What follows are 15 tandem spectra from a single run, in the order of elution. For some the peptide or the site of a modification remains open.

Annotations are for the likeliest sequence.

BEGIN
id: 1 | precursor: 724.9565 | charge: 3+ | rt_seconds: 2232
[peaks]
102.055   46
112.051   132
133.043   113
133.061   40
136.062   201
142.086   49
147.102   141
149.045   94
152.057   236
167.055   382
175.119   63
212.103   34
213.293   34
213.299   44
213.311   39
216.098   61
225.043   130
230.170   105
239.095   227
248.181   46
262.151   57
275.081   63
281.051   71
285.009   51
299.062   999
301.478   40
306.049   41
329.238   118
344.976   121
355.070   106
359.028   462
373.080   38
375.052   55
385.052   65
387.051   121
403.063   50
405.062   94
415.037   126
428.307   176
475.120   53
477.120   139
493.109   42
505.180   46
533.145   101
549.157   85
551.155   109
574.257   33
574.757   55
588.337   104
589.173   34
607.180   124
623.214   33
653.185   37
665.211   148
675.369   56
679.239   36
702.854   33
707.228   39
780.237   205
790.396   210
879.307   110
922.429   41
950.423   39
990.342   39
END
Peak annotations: 175.119: y1, 262.151: y2, 505.180: y3, 665.211: y4, 780.237: y5, 879.307: y6, 329.238: b1, 428.307: b2, 588.337: b3, 675.369: b4, 790.396: b5, 950.423: b6, 990.342: y7-H2O, 922.429: a6, 102.055: imm E, 133.043: imm C(cam), 230.170: whole tag
Best candidate: [TMT6plex]-VVC[Carbamidomethyl]SDC[Carbamidomethyl]NTEVDC[Carbamidomethyl]Y[Phospho]SR - 99%
Monoisotopic mass: 2171.8526 Da
Bond coverage: 12 of 14
Precursor neutral mass: 2171.848 Da

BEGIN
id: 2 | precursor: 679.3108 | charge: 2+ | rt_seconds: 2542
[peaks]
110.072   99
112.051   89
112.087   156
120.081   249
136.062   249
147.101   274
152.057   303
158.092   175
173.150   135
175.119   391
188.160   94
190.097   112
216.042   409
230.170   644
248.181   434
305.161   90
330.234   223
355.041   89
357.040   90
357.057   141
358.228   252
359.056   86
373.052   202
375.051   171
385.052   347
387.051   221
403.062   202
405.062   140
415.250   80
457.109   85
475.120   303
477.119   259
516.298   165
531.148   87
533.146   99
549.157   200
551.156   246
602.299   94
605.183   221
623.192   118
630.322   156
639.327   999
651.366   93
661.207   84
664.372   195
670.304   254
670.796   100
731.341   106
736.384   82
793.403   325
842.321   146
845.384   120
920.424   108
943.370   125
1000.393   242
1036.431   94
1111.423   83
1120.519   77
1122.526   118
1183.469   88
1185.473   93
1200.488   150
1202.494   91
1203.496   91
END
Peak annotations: 175.119: y1, 842.321: y6, 943.370: y7, 1000.393: y8, 358.228: b1, 415.250: b2, 516.298: b3, 736.384: b5, 793.403: b6, 1036.431: b7, 158.092: y1-NH3, 305.161: y2-NH3, 330.234: a1, 630.322: precursor-H3PO4++, 670.304: precursor-H2O++, 670.796: precursor-NH3++, 112.087: imm R-NH3, 120.081: imm F, 216.042: imm Y(ph), 230.170: whole tag
Best candidate: [TMT6plex]-QGTYGGY[Phospho]FR - 98%
Monoisotopic mass: 1356.6067 Da
Bond coverage: 7 of 8
Precursor neutral mass: 1356.607 Da

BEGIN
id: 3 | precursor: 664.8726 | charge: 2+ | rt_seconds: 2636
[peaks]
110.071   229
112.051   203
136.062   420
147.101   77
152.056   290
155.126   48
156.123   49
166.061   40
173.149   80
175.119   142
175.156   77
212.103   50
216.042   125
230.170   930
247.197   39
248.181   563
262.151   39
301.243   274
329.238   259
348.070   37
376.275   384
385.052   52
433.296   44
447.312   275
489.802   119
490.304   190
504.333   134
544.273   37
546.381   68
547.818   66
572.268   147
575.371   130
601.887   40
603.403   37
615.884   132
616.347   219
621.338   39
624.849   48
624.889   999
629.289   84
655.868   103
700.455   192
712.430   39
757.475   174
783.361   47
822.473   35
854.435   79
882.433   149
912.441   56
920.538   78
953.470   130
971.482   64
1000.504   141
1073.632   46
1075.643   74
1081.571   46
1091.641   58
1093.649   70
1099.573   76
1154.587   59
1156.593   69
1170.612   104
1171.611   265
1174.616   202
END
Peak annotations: 376.275: y1, 447.312: y2, 546.381: y3, 603.403: y4, 700.455: y5, 757.475: y6, 1000.504: y7, 329.238: b1, 572.268: b2, 629.289: b3, 783.361: b5, 882.433: b6, 953.470: b7, 301.243: a1, 544.273: a2, 854.435: a6, 615.884: precursor-H3PO4++, 655.868: precursor-H2O++, 212.103: internal GPG, 216.042: imm Y(ph), 230.170: whole tag
Best candidate: [TMT6plex]-VY[Phospho]GPGVAK[TMT6plex] - 99%
Monoisotopic mass: 1327.7307 Da
Bond coverage: 7 of 7
Precursor neutral mass: 1327.731 Da

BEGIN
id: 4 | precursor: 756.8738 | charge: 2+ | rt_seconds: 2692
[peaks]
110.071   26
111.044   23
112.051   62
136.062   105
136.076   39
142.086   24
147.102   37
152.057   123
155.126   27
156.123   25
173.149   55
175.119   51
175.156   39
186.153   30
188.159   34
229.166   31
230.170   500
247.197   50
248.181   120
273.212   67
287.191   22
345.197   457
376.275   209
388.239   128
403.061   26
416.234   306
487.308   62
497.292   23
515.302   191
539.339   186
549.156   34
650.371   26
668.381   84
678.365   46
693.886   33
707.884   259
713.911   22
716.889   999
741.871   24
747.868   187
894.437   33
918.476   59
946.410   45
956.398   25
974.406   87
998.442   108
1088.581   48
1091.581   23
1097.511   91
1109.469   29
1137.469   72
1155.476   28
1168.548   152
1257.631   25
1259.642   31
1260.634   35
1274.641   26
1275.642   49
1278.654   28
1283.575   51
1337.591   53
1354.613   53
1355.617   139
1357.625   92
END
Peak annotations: 376.275: y1, 539.339: y2, 668.381: y3, 998.442: y5, 1097.511: y6, 1168.548: y7, 345.197: b1, 416.234: b2, 515.302: b3, 974.406: b6, 1137.469: b7, 650.371: y3-H2O, 497.292: b3-H2O, 956.398: b6-H2O, 388.239: a2, 487.308: a3, 946.410: a6, 1109.469: a7, 707.884: precursor-H3PO4++, 747.868: precursor-H2O++, 136.076: imm Y, 230.170: whole tag
Best candidate: [TMT6plex]-DAVY[Phospho]SEYK[TMT6plex] - 95%
Monoisotopic mass: 1511.7315 Da
Bond coverage: 6 of 7
Precursor neutral mass: 1511.733 Da

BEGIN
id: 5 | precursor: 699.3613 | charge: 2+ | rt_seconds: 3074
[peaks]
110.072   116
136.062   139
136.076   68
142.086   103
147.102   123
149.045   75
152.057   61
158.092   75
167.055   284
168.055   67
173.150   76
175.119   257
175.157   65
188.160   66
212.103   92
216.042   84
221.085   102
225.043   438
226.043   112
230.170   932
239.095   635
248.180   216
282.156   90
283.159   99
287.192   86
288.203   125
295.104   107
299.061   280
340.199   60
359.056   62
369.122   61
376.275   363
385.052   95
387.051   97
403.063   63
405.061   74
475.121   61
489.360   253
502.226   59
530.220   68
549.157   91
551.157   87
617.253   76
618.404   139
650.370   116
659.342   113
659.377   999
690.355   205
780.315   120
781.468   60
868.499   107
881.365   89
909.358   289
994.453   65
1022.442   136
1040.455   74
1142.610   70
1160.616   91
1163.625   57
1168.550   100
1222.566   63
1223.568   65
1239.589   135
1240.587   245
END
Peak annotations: 376.275: y1, 489.360: y2, 618.404: y3, 781.468: y4, 868.499: y5, 287.192: b1, 530.220: b2, 617.253: b3, 780.315: b4, 909.358: b5, 1022.442: b6, 502.226: a2, 881.365: a5, 994.453: a6, 650.370: precursor-H3PO4++, 690.355: precursor-H2O++, 136.076: imm Y, 216.042: imm Y(ph), 230.170: whole tag
Best candidate: [TMT6plex]-GY[Phospho]SYELK[TMT6plex] - 99%
Monoisotopic mass: 1396.7045 Da
Bond coverage: 6 of 6
Precursor neutral mass: 1396.708 Da

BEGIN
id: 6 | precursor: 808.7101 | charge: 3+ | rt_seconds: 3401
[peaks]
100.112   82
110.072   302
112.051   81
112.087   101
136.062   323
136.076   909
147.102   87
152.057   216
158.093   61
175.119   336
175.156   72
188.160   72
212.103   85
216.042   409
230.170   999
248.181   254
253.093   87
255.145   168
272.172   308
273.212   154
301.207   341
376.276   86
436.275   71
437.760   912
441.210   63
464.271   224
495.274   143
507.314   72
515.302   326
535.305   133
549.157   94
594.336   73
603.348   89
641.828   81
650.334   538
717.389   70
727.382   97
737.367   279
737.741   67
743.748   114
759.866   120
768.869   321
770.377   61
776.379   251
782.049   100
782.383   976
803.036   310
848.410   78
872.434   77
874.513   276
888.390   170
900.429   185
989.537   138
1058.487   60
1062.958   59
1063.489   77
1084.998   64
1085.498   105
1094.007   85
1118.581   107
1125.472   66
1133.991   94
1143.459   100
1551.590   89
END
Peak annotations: 175.119: y1, 272.172: y2, 874.513: y6, 437.760: y6++, 989.537: y7, 495.274: y7++, 1118.581: y8, 301.207: b1, 464.271: b2, 535.305: b3, 650.334: b4, 737.367: b5, 900.429: b6, 1143.459: b7, 158.093: y1-NH3, 255.145: y2-NH3, 273.212: a1, 436.275: a2, 507.314: a3, 872.434: a6, 803.036: precursor-NH3+++, 603.348: internal GGMK[TMT6plex], 112.087: imm R-NH3, 136.076: imm Y, 216.042: imm Y(ph), 230.170: whole tag
Best candidate: [TMT6plex]-AYADSYY[Phospho]YEDGGMK[TMT6plex]PR - 75% / [TMT6plex]-AYADSYYY[Phospho]EDGGMK[TMT6plex]PR - 20%
Same sequence; the site is what is uncertain.
Precursor neutral mass: 2423.108 Da

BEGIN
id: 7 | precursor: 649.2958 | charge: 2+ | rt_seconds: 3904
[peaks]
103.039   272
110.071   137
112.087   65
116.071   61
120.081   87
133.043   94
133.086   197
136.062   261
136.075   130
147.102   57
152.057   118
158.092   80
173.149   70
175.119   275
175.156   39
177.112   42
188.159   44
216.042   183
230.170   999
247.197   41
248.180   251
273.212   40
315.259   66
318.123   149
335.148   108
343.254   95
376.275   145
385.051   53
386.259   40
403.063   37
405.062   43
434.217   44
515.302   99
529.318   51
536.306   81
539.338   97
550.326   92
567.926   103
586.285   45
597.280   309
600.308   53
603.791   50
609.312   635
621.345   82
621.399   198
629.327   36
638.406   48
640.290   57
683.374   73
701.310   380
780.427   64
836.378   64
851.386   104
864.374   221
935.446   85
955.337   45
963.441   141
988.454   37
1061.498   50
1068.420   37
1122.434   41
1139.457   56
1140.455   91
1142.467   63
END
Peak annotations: 175.119: y1, 335.148: y2, 434.217: y3, 597.280: y4, 955.337: y6, 343.254: b1, 586.285: b2, 701.310: b3, 864.374: b4, 963.441: b5, 158.092: y1-NH3, 318.123: y2-NH3, 315.259: a1, 836.378: a4, 935.446: a5, 600.308: precursor-H3PO4++, 640.290: precursor-H2O++, 112.087: imm R-NH3, 133.043: imm C(cam), 136.075: imm Y, 216.042: imm Y(ph), 230.170: whole tag
Best candidate: [TMT6plex]-LY[Phospho]DYVC[Carbamidomethyl]R - 99%
Monoisotopic mass: 1296.5777 Da
Bond coverage: 6 of 6
Precursor neutral mass: 1296.577 Da

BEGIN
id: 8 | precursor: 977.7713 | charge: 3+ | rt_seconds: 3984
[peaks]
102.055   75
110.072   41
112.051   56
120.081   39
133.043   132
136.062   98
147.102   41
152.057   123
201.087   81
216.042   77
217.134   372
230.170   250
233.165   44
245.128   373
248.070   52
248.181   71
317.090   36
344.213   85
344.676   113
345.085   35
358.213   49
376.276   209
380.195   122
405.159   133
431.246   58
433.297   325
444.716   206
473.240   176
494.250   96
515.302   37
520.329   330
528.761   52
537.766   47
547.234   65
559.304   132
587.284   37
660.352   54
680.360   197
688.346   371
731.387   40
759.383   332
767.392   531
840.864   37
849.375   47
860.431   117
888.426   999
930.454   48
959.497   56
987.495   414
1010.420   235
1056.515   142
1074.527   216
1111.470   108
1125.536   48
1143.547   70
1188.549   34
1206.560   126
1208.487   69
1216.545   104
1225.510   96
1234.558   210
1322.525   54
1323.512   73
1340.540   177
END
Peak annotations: 376.276: y1, 433.297: y2, 520.329: y3, 680.360: y4, 767.392: y5, 1010.420: y6, 1111.470: y7, 1225.510: y8, 1340.540: y9, 849.375: y12++, 344.213: b1, 431.246: b2, 559.304: b3, 688.346: b4, 759.383: b5, 888.426: b6, 987.495: b7, 1074.527: b8, 1234.558: b9, 547.234: y7-H2O++, 1208.487: y8-NH3, 1322.525: y9-H2O, 1323.512: y9-NH3, 840.864: y12-NH3++, 1056.515: b8-H2O, 1216.545: b9-H2O, 660.352: a4, 731.387: a5, 860.431: a6, 959.497: a7, 1206.560: a9, 201.087: internal EA, 217.134: internal PF-CO, 245.128: internal PF, 248.070: internal SC[Carbamidomethyl], 317.090: internal TY[Phospho]-CO, 345.085: internal TY[Phospho], 358.213: internal PFI, 405.159: internal C[Carbamidomethyl]PF, 473.240: internal PFID, 587.284: internal PFIDN, 102.055: imm E, 120.081: imm F, 133.043: imm C(cam), 216.042: imm Y(ph), 230.170: whole tag
Best candidate: [TMT6plex]-NSQEAEVSC[Carbamidomethyl]PFIDNTY[Phospho]SC[Carbamidomethyl]SGK[TMT6plex] - 99%
Monoisotopic mass: 2930.2869 Da
Bond coverage: 18 of 20
Precursor neutral mass: 2930.292 Da

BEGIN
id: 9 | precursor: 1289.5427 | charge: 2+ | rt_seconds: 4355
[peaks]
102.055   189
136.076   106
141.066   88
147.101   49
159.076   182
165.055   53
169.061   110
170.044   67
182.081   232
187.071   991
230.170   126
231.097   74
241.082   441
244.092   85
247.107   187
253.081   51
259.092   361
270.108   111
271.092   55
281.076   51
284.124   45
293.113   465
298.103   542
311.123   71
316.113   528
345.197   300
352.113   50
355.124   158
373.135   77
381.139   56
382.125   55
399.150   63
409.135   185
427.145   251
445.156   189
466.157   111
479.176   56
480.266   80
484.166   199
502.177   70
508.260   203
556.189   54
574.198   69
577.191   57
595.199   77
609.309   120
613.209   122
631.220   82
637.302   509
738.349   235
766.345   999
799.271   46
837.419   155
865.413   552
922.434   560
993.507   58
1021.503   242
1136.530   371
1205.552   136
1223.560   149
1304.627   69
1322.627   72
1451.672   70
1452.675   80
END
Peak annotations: 182.081: y1, 311.123: y2, 345.197: b1, 508.260: b2, 637.302: b3, 766.345: b4, 865.413: b5, 922.434: b6, 1021.503: b7, 1136.530: b8, 1223.560: b9, 1322.627: b10, 1451.672: b11, 293.113: y2-H2O, 479.176: y4-H2O, 1205.552: b9-H2O, 1304.627: b10-H2O, 480.266: a2, 609.309: a3, 738.349: a4, 837.419: a5, 993.507: a7, 159.076: internal EG-CO, 169.061: internal EG-H2O, 187.071: internal EG, 231.097: internal EE-CO, 241.082: internal EE-H2O, 244.092: internal GEG, 259.092: internal EE, 298.103: internal EGE-H2O, 316.113: internal EGE, 373.135: internal EGEG, 445.156: internal EGEE, 102.055: imm E, 136.076: imm Y, 230.170: whole tag, 1452.675: b11 iso1
Best candidate: [TMT6plex]-DYEEVGVDSVEGEGEEEGEEY - 99%
Monoisotopic mass: 2577.0605 Da
Bond coverage: 13 of 20
Precursor neutral mass: 2577.071 Da

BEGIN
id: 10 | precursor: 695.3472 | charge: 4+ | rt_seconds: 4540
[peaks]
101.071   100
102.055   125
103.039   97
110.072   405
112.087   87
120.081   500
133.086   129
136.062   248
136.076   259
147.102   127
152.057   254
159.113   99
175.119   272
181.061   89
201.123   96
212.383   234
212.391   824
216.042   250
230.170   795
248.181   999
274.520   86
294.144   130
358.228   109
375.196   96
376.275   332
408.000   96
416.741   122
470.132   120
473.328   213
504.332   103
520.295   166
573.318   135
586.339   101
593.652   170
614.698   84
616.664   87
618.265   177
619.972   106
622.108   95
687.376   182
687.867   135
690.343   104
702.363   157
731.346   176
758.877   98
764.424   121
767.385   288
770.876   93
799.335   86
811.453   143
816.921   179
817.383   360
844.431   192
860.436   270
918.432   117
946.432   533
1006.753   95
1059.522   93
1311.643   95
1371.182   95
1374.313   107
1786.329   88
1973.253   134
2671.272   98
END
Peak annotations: 175.119: y1, 618.265: y4, 731.346: y5, 844.431: y6, 687.376: y9++, 767.385: y10++, 816.921: y11++, 860.436: y12++, 358.228: b1, 573.318: b3, 702.363: b4, 817.383: b5, 946.432: b6, 1059.522: b7, 758.877: y10-NH3++, 918.432: a6, 690.343: internal C[Carbamidomethyl]K[TMT6plex]GD, 101.071: imm Q, 102.055: imm E, 112.087: imm R-NH3, 136.076: imm Y, 216.042: imm Y(ph), 230.170: whole tag
Best candidate: [TMT6plex]-QTNEDELSVC[Carbamidomethyl]K[TMT6plex]GDIIY[Phospho]VTR - 98%
Monoisotopic mass: 2777.3713 Da
Bond coverage: 13 of 18
Precursor neutral mass: 2777.360 Da

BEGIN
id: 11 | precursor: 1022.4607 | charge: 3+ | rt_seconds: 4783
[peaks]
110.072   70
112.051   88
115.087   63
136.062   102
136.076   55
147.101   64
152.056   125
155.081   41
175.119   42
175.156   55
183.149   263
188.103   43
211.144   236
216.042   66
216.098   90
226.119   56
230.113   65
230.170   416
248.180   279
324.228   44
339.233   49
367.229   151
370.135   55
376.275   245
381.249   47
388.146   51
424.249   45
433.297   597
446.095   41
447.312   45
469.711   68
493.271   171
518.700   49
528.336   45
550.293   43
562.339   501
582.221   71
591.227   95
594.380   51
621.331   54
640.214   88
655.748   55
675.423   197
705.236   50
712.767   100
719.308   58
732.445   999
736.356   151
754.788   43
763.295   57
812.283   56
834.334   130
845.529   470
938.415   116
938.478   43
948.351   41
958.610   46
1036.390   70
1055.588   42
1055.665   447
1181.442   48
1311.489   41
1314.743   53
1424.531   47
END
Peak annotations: 376.275: y1, 433.297: y2, 562.339: y3, 675.423: y4, 732.445: y5, 845.529: y6, 958.610: y7, 1055.665: y8, 528.336: y8++, 1314.743: y11, 367.229: b1, 424.249: b2, 719.308: b5, 834.334: b6, 1036.390: b8, 518.700: b8++, 640.214: b9++, 812.283: b12++, 493.271: b3-H3PO4, 550.293: b4-H3PO4, 621.331: b5-H3PO4, 736.356: b6-H3PO4, 938.415: b8-H3PO4, 469.711: b8-H3PO4++, 1181.442: b9-H3PO4, 591.227: b9-H3PO4++, 655.748: b10-H3PO4++, 1424.531: b11-H3PO4, 712.767: b11-H3PO4++, 763.295: b12-H3PO4++, 339.233: a1, 183.149: internal PL-CO, 188.103: internal NT-CO, 211.144: internal PL, 216.098: internal NT, 230.113: internal TQ, 324.228: internal PLL, 381.249: internal PLLG, 388.146: internal QSGD, 446.095: internal SDY[Phospho], 110.072: imm H, 136.076: imm Y, 216.042: imm Y(ph), 230.170: whole tag
Best candidate: [TMT6plex]-HGS[Phospho]GADSDY[Phospho]ENTQSGDPLLGLEGK[TMT6plex] - 99%
Monoisotopic mass: 3064.3470 Da
Bond coverage: 16 of 23
Precursor neutral mass: 3064.360 Da

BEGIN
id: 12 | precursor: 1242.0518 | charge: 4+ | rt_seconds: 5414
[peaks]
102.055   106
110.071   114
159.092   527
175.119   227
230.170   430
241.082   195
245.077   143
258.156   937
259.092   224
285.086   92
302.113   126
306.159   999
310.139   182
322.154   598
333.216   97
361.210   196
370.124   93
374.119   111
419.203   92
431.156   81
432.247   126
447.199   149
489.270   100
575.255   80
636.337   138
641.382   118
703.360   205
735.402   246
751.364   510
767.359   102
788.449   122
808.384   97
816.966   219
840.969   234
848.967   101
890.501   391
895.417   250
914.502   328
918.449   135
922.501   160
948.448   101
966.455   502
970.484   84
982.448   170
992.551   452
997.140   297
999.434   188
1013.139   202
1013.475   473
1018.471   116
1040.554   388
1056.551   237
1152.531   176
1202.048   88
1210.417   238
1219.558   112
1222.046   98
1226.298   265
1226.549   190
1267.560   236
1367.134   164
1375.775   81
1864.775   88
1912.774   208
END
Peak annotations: 175.119: y1, 322.154: y2, 1056.551: y10, 848.967: y14++, 922.501: y15++, 1018.471: y24+++, 361.210: b1, 432.247: b2, 489.270: b3, 636.337: b4, 751.364: b5, 808.384: b6, 895.417: b7, 966.455: b8, 1152.531: b9, 1267.560: b10, 1912.774: b15, 258.156: y2-CH4SO, 992.551: y10-CH4SO, 816.966: y14-CH4SO++, 890.501: y15-CH4SO++, 948.448: b8-H2O, 333.216: a1, 310.139: internal PPD, 374.119: internal DEE, 431.156: internal WDE, 447.199: internal PPDH, 575.255: internal PPDHQ, 641.382: internal PGK[TMT6plex]E, 102.055: imm E, 110.071: imm H, 159.092: imm W, 230.170: whole tag
Best candidate: [TMT6plex]-MAGFDGSAWDEEEEEPPDHQY[Phospho]YNDFPGK[TMT6plex]EPPLGGVVDM[Oxidation]R - 45% / [TMT6plex]-MAGFDGSAWDEEEEEPPDHQYY[Phospho]NDFPGK[TMT6plex]EPPLGGVVDM[Oxidation]R - 40%
Same sequence; the site is what is uncertain.
Precursor neutral mass: 4964.178 Da

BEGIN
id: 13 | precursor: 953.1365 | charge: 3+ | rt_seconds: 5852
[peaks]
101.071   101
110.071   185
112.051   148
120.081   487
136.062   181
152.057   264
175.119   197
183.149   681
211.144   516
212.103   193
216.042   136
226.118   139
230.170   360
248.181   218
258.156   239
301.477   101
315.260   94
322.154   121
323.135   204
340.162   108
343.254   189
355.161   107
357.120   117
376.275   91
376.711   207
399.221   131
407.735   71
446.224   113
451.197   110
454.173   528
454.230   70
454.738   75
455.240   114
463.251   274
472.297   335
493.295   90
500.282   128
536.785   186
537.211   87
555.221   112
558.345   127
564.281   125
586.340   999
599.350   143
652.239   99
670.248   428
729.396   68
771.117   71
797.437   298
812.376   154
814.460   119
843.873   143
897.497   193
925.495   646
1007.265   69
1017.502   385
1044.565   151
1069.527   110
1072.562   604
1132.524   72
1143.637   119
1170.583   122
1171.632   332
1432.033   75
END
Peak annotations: 175.119: y1, 322.154: y2, 451.197: y3, 564.281: y4, 1017.502: y8, 1132.524: y9, 843.873: y13++, 343.254: b1, 472.297: b2, 586.340: b3, 797.437: b5, 925.495: b6, 1072.562: b7, 1171.632: b8, 258.156: y2-CH4SO, 500.282: y4-CH4SO, 599.350: y5-CH4SO, 315.260: a1, 558.345: a3, 897.497: a6, 1044.565: a7, 1143.637: a8, 340.162: internal PNQ, 355.161: internal PQE, 454.173: internal PLY[Phospho], 454.230: internal PQEV, 555.221: internal PLY[Phospho]T, 670.248: internal PLY[Phospho]TD, 101.071: imm Q, 120.081: imm F, 216.042: imm Y(ph), 230.170: whole tag
Best candidate: [TMT6plex]-IENPNQFVPLY[Phospho]TDPQEVLEM[Oxidation]R - 85% / [TMT6plex]-IENPNQFVPLYT[Phospho]DPQEVLEM[Oxidation]R - 5%
Same sequence; the site is what is uncertain.
Monoisotopic mass: 2856.3608 Da
Bond coverage: 13 of 20
Precursor neutral mass: 2856.388 Da

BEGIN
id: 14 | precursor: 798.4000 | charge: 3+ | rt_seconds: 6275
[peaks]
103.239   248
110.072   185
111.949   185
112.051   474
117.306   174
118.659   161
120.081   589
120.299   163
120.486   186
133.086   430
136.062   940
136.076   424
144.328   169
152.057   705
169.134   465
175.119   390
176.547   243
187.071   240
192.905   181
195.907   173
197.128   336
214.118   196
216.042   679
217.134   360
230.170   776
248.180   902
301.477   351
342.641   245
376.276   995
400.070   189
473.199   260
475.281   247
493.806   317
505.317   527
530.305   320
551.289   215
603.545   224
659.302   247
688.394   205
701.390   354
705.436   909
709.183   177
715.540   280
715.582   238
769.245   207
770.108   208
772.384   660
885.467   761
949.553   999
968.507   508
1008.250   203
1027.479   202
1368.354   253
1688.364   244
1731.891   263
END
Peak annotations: 376.276: y1, 505.317: y2, 705.436: y4, 949.553: y6, 475.281: y6++, 473.199: b1, 659.302: b3, 772.384: b4, 885.467: b5, 530.305: y7-H2O++, 968.507: b6-H2O, 120.081: imm F, 136.076: imm Y, 216.042: imm Y(ph), 230.170: whole tag
Best candidate: [TMT6plex]-Y[Phospho]VSLITSY[Phospho]QPFSLEK[TMT6plex] - 50% / [TMT6plex]-Y[Phospho]VSLITS[Phospho]YQPFSLEK[TMT6plex] - 25% / [TMT6plex]-Y[Phospho]VSLIT[Phospho]SYQPFSLEK[TMT6plex] - 20%
Same sequence; the site is what is uncertain.
Precursor neutral mass: 2392.178 Da

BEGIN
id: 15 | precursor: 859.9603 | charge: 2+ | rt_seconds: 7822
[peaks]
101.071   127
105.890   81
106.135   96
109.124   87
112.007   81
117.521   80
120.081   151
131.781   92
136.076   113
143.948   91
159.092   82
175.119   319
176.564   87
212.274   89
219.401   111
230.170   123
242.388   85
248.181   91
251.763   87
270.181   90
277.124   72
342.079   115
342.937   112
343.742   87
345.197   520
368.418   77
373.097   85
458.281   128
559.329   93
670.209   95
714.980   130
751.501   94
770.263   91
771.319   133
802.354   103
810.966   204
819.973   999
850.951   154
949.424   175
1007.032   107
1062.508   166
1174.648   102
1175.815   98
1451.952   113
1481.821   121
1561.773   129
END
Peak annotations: 175.119: y1, 345.197: b1, 458.281: b2, 559.329: b3, 802.354: b4, 949.424: b5, 1062.508: b6, 810.966: precursor-H3PO4++, 850.951: precursor-H2O++, 101.071: imm Q, 120.081: imm F, 136.076: imm Y, 230.170: whole tag
Best candidate: [TMT6plex]-DITY[Phospho]FIQQLLR - 99%
Monoisotopic mass: 1717.9007 Da
Bond coverage: 7 of 10
Precursor neutral mass: 1717.906 Da

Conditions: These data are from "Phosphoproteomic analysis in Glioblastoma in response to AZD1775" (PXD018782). The sample was taken from Homo sapiens. Sample details: strain: patient-derived xenograft line GBM84; material: glioblastoma xenograft tumour tissue; health: glioblastoma; method: TMT6plex labelling. The protein sample was treated with trypsin for digestion. Dissociation method: HCD.